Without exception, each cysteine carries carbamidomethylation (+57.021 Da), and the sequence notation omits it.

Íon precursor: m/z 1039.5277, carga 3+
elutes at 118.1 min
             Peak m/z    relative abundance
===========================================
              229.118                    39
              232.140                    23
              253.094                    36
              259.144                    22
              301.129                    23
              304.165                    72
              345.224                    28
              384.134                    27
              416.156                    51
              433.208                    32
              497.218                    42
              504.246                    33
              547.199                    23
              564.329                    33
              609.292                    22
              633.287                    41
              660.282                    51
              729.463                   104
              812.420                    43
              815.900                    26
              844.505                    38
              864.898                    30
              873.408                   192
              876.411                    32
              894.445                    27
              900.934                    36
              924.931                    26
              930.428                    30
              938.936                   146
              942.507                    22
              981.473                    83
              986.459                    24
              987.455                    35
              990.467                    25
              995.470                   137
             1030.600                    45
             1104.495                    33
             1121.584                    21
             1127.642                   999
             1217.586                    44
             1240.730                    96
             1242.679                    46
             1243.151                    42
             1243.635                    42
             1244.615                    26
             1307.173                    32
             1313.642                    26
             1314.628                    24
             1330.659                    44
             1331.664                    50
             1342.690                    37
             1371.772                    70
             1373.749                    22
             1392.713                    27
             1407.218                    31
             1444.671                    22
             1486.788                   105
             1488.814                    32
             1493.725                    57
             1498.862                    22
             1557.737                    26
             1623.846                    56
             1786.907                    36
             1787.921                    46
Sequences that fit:
1) GFVEAEKDNNLIYHDMIPSVDTLAVIGR - secure
Modifications: none
Formula: C138H218N36O44S
Share of listed intensity explained: 82%
Bonds covered: 18 of 27
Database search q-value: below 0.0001
Protein: BRO1 domain-containing protein (NEMVEDRAFT_v1g181204, A7RRP2)
Position in protein: 307-334
Organism: Nematostella vectensis
Measured neutral mass: 3115.561 Da
Order taken from the database: G1-V3, K7-D8, S19-D21, T22-V25, G27-R28
Annotation:
  232.140 y2
  345.224 y3
  729.463 y7
  1030.600 y10
  1127.642 y11
  564.329 y11++
  1240.730 y12
  1371.772 y13
  1486.788 y14
  1623.846 y15
  812.420 y15++
  1786.907 y16
  1307.173 y23++
  1342.690 y24++
  1407.218 y25++
  304.165 b3
  433.208 b4
  504.246 b5
  633.287 b6
  876.411 b8
  990.467 b9
  1104.495 b10
  1217.586 b11
  609.292 b11++
  1330.659 b12
  1493.725 b13
  815.900 b14++
  873.408 b15++
  938.936 b16++
  995.470 b17++
  1313.642 b12-NH3
  864.898 b15-NH3++
  930.428 b16-NH3++
  986.459 b17-H2O++
  229.118 int VE
  253.094 int HD
  301.129 int YH
  384.134 int HDM
  416.156 int YHD
  497.218 int HDMI
  547.199 int YHDM
  1331.664 b12 isotope
  1787.921 y16 isotope

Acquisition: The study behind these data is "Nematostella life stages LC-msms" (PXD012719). Sample organism: Nematostella vectensis. The peptides result from digestion with trypsin. MS instrument: Q Exactive | fragmentation: HCD.